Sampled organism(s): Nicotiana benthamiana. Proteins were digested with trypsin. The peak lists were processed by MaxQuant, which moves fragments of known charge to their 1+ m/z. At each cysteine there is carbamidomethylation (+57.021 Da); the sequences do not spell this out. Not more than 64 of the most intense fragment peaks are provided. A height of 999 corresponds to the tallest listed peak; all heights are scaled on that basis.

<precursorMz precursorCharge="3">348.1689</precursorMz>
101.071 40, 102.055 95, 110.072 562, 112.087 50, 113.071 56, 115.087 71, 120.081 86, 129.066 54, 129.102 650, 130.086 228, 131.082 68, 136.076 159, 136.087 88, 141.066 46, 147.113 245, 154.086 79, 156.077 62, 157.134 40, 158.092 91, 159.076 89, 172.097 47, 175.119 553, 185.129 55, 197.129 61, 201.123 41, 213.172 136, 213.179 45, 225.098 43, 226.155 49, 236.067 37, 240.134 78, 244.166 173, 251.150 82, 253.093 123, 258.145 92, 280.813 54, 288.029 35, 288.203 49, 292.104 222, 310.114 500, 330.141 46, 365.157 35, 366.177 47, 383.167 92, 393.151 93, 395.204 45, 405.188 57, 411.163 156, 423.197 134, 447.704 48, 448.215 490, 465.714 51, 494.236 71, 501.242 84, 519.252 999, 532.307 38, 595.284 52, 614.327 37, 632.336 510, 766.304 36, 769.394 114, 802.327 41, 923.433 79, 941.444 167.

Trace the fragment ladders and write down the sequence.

The precursor at m/z 348.1689, charge 3+, has a neutral mass of 1041.485 Da.

y ions: C-terminus first, starting mass water plus a proton (19.018):
y1 175.119: +156.101 = R
y(n) 448.215: +273.096 = a gap, perhaps C(+57.02) + L/I, or S + W
y(n) 519.252: +71.037 = A
y(n) 632.336: +113.084 = L/I
y(n) 769.394: +137.058 = H
y(n) 941.444: +172.050 = a gap, perhaps D + G
The last y ion falls 101.05 short of MH+, which corresponds to T

b series read N-terminus first; origin at a proton (1.007):
b2 159.076: +158.069 = a gap, perhaps A + S, or G + T
b4 411.163: +252.087 = a gap, perhaps D + H
b6 595.284: +184.121 = a gap, perhaps A + L/I

The complement of y 941.444 lies 57.02 from b 159.076: G
The complement of y 769.394 lies 115.03 from b 159.076: D

These steps get as far as TGDHLA[gap 273.096]R, leaving the gaps open. Read L as L or I.

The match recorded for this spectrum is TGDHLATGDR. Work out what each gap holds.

273.096 = TGD (calculated 273.096)
Calculated mass 1041.484 Da; observed 1041.485 Da.

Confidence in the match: 0.99
Fragment assignments: y1 175.119; y4 448.215; y5 519.252; y6 632.336; y7 769.394; y9 941.444; b2 159.076; b4 411.163; b6 595.284; y1-NH3 158.092; y3-NH3 330.141; y5-H2O 501.242; y6-H2O 614.327; y9-H2O 923.433; b2-H2O 141.066; b4-H2O 393.151; a2 131.082; a4 383.167; internal LA-CO 157.134; internal LA 185.129; internal DH-CO 225.098; internal HL 251.150; internal DH 253.093; internal GDH 310.114; internal DHL 366.177; internal GDHL 423.197; imm. H 110.072; imm. R-NH3 112.087